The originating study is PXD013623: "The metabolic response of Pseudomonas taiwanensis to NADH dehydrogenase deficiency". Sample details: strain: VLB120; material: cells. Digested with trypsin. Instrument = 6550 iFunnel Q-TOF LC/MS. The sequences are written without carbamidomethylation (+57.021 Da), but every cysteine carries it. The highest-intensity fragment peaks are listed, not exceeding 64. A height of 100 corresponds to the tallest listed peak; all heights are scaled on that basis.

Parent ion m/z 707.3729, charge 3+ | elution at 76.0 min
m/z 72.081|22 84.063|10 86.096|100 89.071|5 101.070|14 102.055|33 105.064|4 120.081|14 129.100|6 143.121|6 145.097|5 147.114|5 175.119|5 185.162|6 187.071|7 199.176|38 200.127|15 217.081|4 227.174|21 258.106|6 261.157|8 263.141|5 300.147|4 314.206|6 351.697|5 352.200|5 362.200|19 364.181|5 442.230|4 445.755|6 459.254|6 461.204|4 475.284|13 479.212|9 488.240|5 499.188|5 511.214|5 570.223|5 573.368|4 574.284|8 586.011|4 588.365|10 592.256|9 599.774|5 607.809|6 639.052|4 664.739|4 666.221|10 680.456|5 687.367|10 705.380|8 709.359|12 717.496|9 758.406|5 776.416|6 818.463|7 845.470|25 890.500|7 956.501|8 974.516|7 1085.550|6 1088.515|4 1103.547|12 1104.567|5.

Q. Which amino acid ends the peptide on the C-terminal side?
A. K (lysine).

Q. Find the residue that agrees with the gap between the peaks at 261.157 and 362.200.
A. Subtraction gives 101.043, which matches the residue mass of threonine (T) (101.048).

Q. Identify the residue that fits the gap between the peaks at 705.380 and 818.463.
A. They sit 113.083 apart, and that matches leucine or isoleucine (L/I) (residue mass 113.084).

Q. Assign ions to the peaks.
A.
147.114: y1 +K
261.157: y3 +GG
362.200: y4 +T
475.284: y5 +L
588.365: y6 +L
845.470: y9 +GAE
974.516: y10 +E
1103.547: y11 +E
227.174: b2 +IL
314.206: b3 +S
705.380: b6 +YLD
818.463: b7 +I
956.501: y10-H2O
1085.550: y11-H2O
607.809: y12-NH3^2
459.254: b4-H2O
687.367: b6-H2O
187.071: int EG
258.106: int QE
442.230: int IAQE
479.212: int SYLD
86.096: imm L/I
101.070: imm Q
102.055: imm E

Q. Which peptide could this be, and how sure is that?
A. ILSYLDIAQEEGAELLTGGK
Reliability: 99%